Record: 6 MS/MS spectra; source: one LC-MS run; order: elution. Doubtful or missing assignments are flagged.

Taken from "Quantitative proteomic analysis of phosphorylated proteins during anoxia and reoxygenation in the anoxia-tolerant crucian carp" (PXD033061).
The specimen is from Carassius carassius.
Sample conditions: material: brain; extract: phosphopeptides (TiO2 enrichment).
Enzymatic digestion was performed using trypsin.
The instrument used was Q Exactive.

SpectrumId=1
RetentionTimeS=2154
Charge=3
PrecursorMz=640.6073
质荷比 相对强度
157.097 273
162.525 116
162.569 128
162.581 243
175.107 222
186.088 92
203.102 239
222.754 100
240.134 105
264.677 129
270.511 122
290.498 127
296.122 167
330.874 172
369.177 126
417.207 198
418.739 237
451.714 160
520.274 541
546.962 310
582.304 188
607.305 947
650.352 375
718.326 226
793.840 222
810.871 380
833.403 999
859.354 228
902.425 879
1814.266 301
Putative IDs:
1. TTMSNEQKS[+79.9663]PESPFEK - 0.90
Modifications: phosphorylation on S9; Molecular formula: C77H123N20O33PS; Mass error: -1.0 ppm; Protein match: Reticulon (LOC113049099, A0A6P6K797)
Peaks accounted for: 833.403 y7, 607.305 y5, 902.425 y8-H3PO4, 520.274 y4, 203.102 b2, 859.354 y14(2+), 793.840 y13(2+), 175.107 a2, 417.207 y7(2+)

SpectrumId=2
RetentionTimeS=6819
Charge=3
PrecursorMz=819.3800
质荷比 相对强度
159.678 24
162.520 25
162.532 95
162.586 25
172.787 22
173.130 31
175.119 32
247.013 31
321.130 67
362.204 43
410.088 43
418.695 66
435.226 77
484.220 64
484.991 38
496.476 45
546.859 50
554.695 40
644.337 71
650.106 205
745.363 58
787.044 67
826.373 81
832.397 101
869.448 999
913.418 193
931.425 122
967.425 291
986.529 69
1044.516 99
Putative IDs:
1. WERGDSISIMSNLPQTGS[+79.9663]LER - 0.55
2. WERGDSISIMSNLPQT[+79.9663]GSLER - 0.30
The peaks do not settle the modification site.
Protein match: non-specific serine/threonine protein kinase (LOC113077355, A0A6P6N8M0); Residues: 715-735
Peaks accounted for (best match): 869.448 y8-H3PO4, 967.425 y8, 913.418 b8-H2O, 931.425 b8, 1044.516 b9, 826.373 b7-H2O, 435.226 y8-H3PO4(2+), 644.337 y6-H3PO4, 321.130 y5(2+), 484.220 y8(2+), 745.363 b13(2+), 175.119 y1

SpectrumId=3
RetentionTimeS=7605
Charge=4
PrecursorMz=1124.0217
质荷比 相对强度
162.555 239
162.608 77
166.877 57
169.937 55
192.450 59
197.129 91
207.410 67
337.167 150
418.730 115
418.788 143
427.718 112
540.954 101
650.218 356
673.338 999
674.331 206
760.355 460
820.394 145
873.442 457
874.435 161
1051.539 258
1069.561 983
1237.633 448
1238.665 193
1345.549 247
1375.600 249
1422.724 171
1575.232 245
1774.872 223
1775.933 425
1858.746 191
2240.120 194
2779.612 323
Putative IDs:
1. RLSDSNFMS[+79.9663]NLPNGYMSDLQRPDPPQQSPAPVLSPGSQER - 0.45
2. RLSDSNFMSNLPNGYMSDLQRPDPPQQS[+79.9663]PAPVLSPGSQER - 0.10
The peaks do not settle the modification site.
Peaks accounted for (best match): 673.338 b6, 1069.561 y10, 760.355 y7, 873.442 y8, 1237.633 y12, 1051.539 y10-H2O, 1345.549 b11, 337.167 b6(2+), 820.394 b7, 197.129 int PV

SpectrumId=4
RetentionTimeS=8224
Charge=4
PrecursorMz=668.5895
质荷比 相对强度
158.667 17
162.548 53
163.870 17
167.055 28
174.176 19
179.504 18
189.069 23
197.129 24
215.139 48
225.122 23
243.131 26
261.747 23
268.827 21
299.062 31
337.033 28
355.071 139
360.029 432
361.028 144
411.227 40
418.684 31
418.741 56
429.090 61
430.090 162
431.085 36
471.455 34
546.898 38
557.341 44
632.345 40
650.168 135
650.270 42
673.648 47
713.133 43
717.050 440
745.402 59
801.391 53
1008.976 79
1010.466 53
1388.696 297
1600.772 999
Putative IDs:
1. ELSVLLGMLDPDERDKDGMPLTAR - 0.90
Modifications: none; Molecular formula: C113H191N31O39S2; Mass error: -2.5 ppm
Peaks accounted for: 1600.772 y14, 1388.696 y12, 1008.976 y18(2+), 745.402 y7, 215.139 a2, 557.341 y5, 411.227 b4-H2O, 243.131 b2, 189.069 int GM, 225.122 b2-H2O

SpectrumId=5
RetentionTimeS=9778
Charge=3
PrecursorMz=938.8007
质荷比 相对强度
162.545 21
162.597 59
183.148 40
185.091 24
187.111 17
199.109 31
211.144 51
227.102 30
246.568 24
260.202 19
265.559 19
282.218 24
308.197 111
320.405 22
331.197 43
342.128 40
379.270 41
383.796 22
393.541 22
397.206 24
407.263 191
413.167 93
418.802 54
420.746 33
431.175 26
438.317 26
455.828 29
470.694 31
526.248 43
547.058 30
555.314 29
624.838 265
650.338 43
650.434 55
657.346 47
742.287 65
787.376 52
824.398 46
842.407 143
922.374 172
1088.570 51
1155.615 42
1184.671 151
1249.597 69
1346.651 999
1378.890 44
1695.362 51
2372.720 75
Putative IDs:
1. ETEALLQSIGISPEPPLVPTPM[+15.9949]S[+79.9663]PSK - 0.90
Modifications: oxidation on M22 and phosphorylation on S23; Molecular formula: C121H201N28O44PS; Mass error: -0.3 ppm; Protein match: Dynein cytoplasmic 1 intermediate chain 1a isoform X1 (dync1i1a, A0A6P6LSA0); Residues: 58-83
Peaks accounted for: 1346.651 y12, 624.838 y12-H3PO4(2+), 407.263 int PPLV, 922.374 y8-H2O, 842.407 y8-H3PO4, 308.197 int PPL, 413.167 b4-H2O, 1249.597 y11, 742.287 y6, 211.144 int PL, 657.346 b6, 526.248 b5-H2O, 331.197 y3, 1155.615 b11, 342.128 b3-H2O, 183.148 int PL-CO, 199.109 int PT, 470.694 y8(2+), 227.102 int PE, 431.175 b4, 185.091 int SP

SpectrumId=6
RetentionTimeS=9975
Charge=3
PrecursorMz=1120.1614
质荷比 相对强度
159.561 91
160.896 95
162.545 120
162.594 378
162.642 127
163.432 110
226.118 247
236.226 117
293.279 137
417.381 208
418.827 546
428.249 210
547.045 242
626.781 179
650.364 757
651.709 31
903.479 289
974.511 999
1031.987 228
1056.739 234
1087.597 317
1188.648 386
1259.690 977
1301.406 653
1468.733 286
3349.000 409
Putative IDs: not identified